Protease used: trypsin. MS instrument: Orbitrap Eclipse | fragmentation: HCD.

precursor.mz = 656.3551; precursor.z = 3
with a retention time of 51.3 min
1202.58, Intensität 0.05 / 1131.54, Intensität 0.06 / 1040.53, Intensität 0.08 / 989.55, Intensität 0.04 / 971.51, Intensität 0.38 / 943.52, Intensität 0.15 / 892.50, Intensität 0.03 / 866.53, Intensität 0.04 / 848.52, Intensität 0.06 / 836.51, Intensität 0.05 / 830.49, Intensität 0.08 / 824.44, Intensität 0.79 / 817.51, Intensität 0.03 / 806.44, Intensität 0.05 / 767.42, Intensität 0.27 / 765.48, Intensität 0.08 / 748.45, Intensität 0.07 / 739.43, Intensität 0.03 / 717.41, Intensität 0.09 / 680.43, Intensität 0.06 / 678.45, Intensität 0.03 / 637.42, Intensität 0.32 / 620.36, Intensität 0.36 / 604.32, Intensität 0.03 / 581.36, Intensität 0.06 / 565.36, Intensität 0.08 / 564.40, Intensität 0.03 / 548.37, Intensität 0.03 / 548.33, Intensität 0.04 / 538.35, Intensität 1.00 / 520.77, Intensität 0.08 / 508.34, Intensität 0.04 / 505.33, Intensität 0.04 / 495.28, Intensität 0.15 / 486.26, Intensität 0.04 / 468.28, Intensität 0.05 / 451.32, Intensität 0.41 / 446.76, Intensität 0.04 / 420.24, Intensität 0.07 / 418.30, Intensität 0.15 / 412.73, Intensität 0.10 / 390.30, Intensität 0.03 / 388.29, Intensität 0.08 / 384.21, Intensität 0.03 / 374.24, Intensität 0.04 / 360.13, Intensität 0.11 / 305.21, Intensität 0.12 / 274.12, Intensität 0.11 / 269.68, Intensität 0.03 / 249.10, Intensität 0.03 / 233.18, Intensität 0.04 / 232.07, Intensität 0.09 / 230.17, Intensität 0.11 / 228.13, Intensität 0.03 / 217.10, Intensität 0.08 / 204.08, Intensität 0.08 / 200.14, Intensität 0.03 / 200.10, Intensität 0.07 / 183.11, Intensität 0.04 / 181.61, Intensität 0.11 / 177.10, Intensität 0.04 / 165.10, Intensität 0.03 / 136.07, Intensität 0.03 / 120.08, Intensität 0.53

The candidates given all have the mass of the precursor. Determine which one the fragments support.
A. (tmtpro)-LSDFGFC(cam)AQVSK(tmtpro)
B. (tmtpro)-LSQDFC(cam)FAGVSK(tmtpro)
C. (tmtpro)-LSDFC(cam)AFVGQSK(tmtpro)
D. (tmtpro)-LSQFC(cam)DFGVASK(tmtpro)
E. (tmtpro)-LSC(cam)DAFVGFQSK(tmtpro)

Answer: A
b and y ions matched in the spectrum: 14 for A, 8 for B, 7 for C, 7 for D and 5 for E.

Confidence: 0.99
Ions assigned: immonium F at 120.08 | int(AQ) at 200.10 | int(QV-CO) at 200.14 | int(C(cam)A-CO) at 204.08 | int(QV) at 228.13 | int(C(cam)A) at 232.07 | y2²⁺ at 269.68 | intact tag at 305.21 | int(C(cam)AQ) at 360.13 | y4-H2O²⁺ at 374.24 | a1 at 390.30 | b1 at 418.30 | y1 at 451.32 | b2 at 505.33 | y2 at 538.35 | b3 at 620.36 | y3 at 637.42 | a4 at 739.43 | y4-NH3 at 748.45 | y4 at 765.48 | b4 at 767.42 | b5-H2O at 806.44 | b5 at 824.44 | y5 at 836.51 | a6 at 943.52 | b6 at 971.51 | b7 at 1131.54 | b8 at 1202.58